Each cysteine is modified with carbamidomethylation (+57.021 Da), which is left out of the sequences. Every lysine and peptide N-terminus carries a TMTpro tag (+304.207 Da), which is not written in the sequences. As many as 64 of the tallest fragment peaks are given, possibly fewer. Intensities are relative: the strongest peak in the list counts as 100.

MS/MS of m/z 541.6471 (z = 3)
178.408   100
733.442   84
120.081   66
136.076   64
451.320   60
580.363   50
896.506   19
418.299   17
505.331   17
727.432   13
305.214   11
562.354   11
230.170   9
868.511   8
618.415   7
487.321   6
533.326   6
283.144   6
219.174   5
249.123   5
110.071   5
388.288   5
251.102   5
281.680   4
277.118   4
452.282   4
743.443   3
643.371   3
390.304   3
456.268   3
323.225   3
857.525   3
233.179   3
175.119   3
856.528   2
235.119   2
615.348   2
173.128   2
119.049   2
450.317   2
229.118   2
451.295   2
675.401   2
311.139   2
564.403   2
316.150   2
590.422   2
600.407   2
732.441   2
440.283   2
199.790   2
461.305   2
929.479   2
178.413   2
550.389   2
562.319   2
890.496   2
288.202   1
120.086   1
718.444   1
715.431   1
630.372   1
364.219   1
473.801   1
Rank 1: LSLDYFEK
Match probability: 0.99
PTMs: only the fixed ones
Chemical formula: C64[13C]14H121N11[15N]4O21
Monoisotopic mass: 1621.9213 Da
Error: -1.1 ppm
Intensity explained: 71%
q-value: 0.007
From protein: Zinc finger C4H2 domain-containing protein (ZC4H2, Q9NQZ6)
Residues: 130-137
Protein's organism: Homo sapiens
Measured neutral mass: 1621.919 Da
Explained peaks: 120.08 (immonium F), 136.08 (immonium Y), 229.12 (int(LD)), 249.12 (int(FE-CO)), 277.12 (int(FE)), 281.68 (y2-H2O(2+)), 283.14 (int(YF-CO)), 305.21 (tag ion), 311.14 (int(YF)), 316.15 (int(SLD)), 364.22 (y3(2+)), 390.30 (a1), 418.30 (b1), 451.32 (y1), 487.32 (b2-H2O), 505.33 (b2), 562.35 (y2-H2O), 580.36 (y2), 590.42 (a3), 600.41 (b3-H2O), 618.42 (b3), 715.43 (b4-H2O), 727.43 (y3), 733.44 (b4), 868.51 (a5), 890.50 (y4), 896.51 (b5)

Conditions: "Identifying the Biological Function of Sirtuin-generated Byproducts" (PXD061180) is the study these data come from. Sample from Homo sapiens. enzyme=trypsin. Acquisition: HCD on Orbitrap Fusion Lumos.